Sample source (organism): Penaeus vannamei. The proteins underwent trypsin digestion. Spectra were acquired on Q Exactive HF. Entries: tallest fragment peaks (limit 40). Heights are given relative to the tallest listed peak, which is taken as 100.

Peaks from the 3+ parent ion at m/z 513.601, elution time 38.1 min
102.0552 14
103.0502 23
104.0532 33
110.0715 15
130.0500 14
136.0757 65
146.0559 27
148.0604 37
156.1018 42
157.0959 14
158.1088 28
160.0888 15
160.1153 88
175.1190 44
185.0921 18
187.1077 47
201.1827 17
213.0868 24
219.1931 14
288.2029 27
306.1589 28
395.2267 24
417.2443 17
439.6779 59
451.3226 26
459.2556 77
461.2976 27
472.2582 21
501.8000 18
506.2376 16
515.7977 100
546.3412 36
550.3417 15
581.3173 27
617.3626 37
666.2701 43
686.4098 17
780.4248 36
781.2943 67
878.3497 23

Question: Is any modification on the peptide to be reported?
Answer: Yes - an iTRAQ 8-plex tag on the N-terminus.

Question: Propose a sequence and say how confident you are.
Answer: (itraq8)-RVNDQLMMVE
Estimated probability: 0.99

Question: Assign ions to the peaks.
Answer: 515.80: b6²⁺ | 459.26: b5²⁺ | 148.06: y1 | 104.05: imm M | 581.32: b7²⁺ | 395.23: b4²⁺ | 102.06: imm E | 130.05: y1-H2O

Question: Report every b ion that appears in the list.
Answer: b4, b5, b6 and b7.

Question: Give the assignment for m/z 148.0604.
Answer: You are looking at y1 at m/z 148.0604, which corresponds to the last residue (E), charge 1+.

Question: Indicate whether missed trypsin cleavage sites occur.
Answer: 1 found, after R1.